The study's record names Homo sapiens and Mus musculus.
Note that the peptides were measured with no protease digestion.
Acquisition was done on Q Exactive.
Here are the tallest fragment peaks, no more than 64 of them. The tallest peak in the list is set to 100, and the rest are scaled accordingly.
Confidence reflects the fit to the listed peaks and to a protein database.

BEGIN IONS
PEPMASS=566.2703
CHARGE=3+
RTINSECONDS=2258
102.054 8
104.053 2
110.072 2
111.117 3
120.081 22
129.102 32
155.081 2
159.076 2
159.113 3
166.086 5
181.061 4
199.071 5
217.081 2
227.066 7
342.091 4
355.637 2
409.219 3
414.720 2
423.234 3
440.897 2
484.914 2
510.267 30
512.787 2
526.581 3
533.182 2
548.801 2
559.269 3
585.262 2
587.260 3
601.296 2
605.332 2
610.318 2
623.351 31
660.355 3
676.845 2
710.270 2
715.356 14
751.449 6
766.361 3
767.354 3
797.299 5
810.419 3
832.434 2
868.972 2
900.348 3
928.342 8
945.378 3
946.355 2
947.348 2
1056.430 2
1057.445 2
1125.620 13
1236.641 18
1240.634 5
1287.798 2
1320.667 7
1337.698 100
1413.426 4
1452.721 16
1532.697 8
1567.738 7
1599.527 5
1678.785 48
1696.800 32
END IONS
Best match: EDDPDRSMKLSFRT, very high
Mods: none
Chemical formula: C70H113N21O26S
Mass error: +0.3 ppm
Bond coverage: 9 of 13
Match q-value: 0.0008
Organism: Mus musculus
Measured neutral mass: 1695.789 Da
Residues the ladder does not order: R6-M8, F12-T14
Peak annotations: 423.234 = y3, 510.267 = y4, 623.351 = y5, 751.449 = y6, 1125.620 = y9, 1240.634 = y10, 1337.698 = y11, 1452.721 = y12, 484.914 = y12+++, 1567.738 = y13, 946.355 = b8, 1320.667 = y11-NH3, 660.355 = y11-H2O++, 227.066 = b2-H2O, 342.091 = b3-H2O, 710.270 = b6-H2O, 355.637 = b6-H2O++, 797.299 = b7-H2O, 928.342 = b8-H2O, 1056.430 = b9-H2O, 585.262 = b10-H2O++, 102.054 = a1, 217.081 = a2, 1696.800 = precursor, 587.260 = int. PDRSM, 715.356 = int. PDRSMK, 104.053 = M immonium, 120.081 = F immonium